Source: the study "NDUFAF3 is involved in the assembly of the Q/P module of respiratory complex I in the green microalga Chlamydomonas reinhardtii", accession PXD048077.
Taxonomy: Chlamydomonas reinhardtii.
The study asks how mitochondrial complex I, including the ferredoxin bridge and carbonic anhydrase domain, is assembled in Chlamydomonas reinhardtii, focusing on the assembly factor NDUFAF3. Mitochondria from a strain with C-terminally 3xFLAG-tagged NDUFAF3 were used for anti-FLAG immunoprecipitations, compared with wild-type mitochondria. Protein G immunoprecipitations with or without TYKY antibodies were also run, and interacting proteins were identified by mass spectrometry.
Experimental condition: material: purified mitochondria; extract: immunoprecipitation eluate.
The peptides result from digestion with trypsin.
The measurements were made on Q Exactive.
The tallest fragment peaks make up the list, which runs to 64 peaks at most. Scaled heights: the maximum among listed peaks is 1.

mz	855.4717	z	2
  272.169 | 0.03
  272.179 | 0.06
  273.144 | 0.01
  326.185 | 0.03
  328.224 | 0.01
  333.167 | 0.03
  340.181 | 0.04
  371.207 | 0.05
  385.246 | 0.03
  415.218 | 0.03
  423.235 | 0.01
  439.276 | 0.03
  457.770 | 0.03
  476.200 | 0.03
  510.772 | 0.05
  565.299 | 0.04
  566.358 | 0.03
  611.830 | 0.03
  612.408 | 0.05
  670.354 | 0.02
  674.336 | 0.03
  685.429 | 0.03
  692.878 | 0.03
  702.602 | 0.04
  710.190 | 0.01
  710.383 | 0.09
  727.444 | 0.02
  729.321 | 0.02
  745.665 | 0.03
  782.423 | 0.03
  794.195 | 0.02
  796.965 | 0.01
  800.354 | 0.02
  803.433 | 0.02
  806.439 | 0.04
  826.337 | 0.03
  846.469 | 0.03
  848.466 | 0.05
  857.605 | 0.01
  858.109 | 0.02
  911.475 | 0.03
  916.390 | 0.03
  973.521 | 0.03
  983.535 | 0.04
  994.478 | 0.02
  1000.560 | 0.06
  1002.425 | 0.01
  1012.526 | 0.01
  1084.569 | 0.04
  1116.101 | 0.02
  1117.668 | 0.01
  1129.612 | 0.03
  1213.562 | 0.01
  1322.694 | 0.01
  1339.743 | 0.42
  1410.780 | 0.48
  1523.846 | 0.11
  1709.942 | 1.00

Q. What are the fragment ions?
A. y3 +PLV 328.224, y5 +KR 612.408, y6 +D 727.444, y8 +SW 1000.560, y9 +E 1129.612, y9^2 565.299, y11 +PL 1339.743, y12 +A 1410.780, y13 +L 1523.846, b3 +WLA 371.207, b6 +PLE 710.383, y8-17 983.535, y11-17 1322.694, a2 272.179, parent-18^2 846.469, parent 1709.942

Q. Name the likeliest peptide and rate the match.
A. WLAPLESWDKRPLV (confident)

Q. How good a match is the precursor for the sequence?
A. We calculate m/z 855.4723, so the error is -0.7 ppm.